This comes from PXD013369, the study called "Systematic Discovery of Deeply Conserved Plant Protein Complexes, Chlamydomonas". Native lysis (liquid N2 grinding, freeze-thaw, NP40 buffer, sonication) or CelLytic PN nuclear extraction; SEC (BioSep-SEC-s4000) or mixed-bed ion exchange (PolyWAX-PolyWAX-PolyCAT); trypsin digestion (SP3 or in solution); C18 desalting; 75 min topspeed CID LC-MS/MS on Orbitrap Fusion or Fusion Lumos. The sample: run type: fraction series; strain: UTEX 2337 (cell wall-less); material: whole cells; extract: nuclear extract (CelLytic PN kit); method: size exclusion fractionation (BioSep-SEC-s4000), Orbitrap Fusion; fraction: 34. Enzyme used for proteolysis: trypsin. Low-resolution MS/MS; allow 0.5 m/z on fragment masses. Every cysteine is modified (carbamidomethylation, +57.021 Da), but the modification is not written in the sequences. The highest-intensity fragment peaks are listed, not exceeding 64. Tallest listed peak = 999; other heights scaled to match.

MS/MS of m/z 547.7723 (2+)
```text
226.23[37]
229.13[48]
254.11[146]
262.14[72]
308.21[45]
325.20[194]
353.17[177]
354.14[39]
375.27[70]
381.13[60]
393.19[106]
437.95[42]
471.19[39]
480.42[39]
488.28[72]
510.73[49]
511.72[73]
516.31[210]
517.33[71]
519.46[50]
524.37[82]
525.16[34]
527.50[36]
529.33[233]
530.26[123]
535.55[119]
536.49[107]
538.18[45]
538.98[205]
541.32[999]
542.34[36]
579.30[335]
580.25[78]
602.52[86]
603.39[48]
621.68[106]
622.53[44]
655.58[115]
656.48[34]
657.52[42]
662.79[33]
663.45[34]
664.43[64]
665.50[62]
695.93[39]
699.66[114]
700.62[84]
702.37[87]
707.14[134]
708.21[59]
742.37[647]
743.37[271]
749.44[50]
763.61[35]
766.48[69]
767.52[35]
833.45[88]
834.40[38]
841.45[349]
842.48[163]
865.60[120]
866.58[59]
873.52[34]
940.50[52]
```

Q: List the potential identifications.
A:
1. GPVVYWMSR, 99%

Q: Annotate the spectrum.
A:
| m/z | ion |
|---|---|
| 226.23 | a3 |
| 254.11 | b3 |
| 262.14 | y2 |
| 353.17 | b4 |
| 354.14 | b4+i |
| 375.27 | y3-18 |
| 393.19 | y3 |
| 488.28 | a5 |
| 516.31 | b5 |
| 517.33 | b5+i |
| 538.98 | parent-18(2+) |
| 579.30 | y4 |
| 580.25 | y4+i |
| 702.37 | b6 |
| 742.37 | y5 |
| 743.37 | y5+i |
| 833.45 | b7 |
| 834.40 | b7+i |
| 841.45 | y6 |
| 842.48 | y6+i |
| 940.50 | y7 |

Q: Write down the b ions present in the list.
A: b3, b4, b5, b6 and b7.

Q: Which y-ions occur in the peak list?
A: y2, y3, y4, y5, y6 and y7.

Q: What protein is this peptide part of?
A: Deoxyribodipyrimidine photo-lyase (PHR2, Q9XHE2), residues 66 to 74.